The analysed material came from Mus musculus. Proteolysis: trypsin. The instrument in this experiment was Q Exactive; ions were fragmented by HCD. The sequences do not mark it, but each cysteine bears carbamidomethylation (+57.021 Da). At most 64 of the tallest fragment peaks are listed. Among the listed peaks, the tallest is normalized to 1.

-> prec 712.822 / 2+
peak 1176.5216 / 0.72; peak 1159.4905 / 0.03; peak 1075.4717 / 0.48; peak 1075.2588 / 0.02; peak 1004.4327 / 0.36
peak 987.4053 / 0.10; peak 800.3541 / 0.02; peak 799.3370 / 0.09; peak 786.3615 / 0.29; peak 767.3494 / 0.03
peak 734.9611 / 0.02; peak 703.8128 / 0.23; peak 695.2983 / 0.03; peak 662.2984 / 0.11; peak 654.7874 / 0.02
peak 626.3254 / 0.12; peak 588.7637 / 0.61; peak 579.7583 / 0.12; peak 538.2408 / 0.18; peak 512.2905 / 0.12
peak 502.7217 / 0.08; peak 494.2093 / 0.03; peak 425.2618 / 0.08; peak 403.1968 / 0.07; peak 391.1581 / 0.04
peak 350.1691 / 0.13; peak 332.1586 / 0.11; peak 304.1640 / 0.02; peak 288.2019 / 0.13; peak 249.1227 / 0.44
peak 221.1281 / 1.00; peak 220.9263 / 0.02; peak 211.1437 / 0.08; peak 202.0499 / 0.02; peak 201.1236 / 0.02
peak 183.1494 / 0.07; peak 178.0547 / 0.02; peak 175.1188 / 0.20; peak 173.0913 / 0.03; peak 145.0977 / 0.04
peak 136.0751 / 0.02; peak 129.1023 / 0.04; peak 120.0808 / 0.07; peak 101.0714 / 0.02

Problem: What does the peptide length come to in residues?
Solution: The peptide has 11 residues.

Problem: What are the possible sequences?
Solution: TFTAW(diox)CNSHLR
Confidence: good, 90%

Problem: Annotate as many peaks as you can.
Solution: a2 at 221.1281, y9 at 1176.5216, y9++ at 588.7637, y8 at 1075.4717, b2 at 249.1227, y7 at 1004.4327, y6 at 786.3615, p-H2O++ at 703.8128, y1 at 175.1188, y8++ at 538.2408, b3 at 350.1691, y2 at 288.2019, y9-H2O++ at 579.7583, y4 at 512.2905, b3-H2O at 332.1586, y10++ at 662.2984, y7-NH3 at 987.4053, y7++ at 502.7217, y3 at 425.2618, b4-H2O at 403.1968, immonium F at 120.0808, internal TA-CO at 145.0977, internal TAW(diox) at 391.1581, y9-NH3 at 1159.4905, y7-NH3++ at 494.2093, internal TA at 173.0913

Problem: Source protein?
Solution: Alpha-actinin-1 (Actn1, Q7TPR4), residues 36 to 46; it is shared, with other genes numbering 3.

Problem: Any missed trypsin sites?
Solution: No missed sites.

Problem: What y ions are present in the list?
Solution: y1, y2, y3, y4, y6, y7, y8, y9 and y10.